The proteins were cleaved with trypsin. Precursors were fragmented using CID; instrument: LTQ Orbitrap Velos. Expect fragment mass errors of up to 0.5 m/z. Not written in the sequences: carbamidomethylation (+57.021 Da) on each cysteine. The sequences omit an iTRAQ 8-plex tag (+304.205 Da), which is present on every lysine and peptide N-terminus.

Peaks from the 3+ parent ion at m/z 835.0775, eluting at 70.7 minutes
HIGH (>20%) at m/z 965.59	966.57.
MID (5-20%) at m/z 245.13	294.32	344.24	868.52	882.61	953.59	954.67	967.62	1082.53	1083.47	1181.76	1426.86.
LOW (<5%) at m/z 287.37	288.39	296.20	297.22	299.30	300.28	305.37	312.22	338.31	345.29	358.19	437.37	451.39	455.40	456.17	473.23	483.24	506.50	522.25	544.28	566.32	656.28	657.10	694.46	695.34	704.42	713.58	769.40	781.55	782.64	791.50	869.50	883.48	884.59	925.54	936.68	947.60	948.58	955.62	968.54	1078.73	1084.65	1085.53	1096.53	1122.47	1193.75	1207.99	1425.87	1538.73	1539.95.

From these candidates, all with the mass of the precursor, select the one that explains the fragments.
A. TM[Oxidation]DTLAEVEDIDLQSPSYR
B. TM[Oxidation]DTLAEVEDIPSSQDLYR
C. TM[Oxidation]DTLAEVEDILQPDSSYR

(B)

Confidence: confident
Fragment ions:
- 338.31: y(2)
- 451.39: y(3)
- 566.32: y(4)
- 694.46: y(5)
- 695.34: y(5)+i
- 713.58: b(10)(2+)
- 781.55: y(6)
- 782.64: y(6)+i
- 868.52: y(7)
- 869.50: y(7)+i
- 882.61: b(5)
- 883.48: b(5)+i
- 947.60: y(8)-18
- 953.59: b(6)
- 954.67: b(6)+i
- 965.59: y(8)
- 966.57: y(8)+i
- 1082.53: b(7)
- 1083.47: b(7)+i
- 1181.76: b(8)
- 1538.73: b(11)